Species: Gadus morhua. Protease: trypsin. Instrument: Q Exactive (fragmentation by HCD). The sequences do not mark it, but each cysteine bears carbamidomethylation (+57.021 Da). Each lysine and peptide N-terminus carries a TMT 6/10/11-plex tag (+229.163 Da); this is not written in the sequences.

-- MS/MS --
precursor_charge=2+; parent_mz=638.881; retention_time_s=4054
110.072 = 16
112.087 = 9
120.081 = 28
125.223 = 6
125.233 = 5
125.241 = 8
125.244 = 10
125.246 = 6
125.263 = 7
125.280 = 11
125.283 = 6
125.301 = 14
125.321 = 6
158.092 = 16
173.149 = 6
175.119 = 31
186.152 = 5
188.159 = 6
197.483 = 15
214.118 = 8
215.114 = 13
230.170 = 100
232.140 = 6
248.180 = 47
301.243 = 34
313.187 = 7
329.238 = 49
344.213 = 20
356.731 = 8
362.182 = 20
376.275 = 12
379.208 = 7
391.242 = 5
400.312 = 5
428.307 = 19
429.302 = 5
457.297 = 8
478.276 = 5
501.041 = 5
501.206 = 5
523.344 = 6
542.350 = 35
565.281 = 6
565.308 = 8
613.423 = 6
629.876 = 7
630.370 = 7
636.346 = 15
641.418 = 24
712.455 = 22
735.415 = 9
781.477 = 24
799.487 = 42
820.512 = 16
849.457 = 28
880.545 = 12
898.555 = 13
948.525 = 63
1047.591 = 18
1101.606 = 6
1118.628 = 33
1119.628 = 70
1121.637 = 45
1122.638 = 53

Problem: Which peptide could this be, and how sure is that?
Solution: VVNVASVFGR - very strong

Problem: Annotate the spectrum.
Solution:
* 175.119 = y1
* 232.140 = y2
* 379.208 = y3
* 478.276 = y4
* 565.308 = y5
* 636.346 = y6
* 735.415 = y7
* 849.457 = y8
* 948.525 = y9
* 329.238 = b1
* 428.307 = b2
* 542.350 = b3
* 641.418 = b4
* 712.455 = b5
* 799.487 = b6
* 898.555 = b7
* 158.092 = y1-NH3
* 215.114 = y2-NH3
* 362.182 = y3-NH3
* 781.477 = b6-H2O
* 880.545 = b7-H2O
* 301.243 = a1
* 400.312 = a2
* 613.423 = a4
* 629.876 = prec-H2O++
* 630.370 = prec-NH3++
* 214.118 = VN internal
* 313.187 = VNV internal
* 112.087 = immonium R-NH3
* 120.081 = immonium F
* 230.170 = intact tag

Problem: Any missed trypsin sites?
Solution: It has none.

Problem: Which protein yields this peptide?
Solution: Dehydrogenase/reductase 9 (DHRS9, A0A8C4ZBV3), residues 159 to 168.

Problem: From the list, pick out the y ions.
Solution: y1, y2, y3, y4, y5, y6, y7, y8 and y9.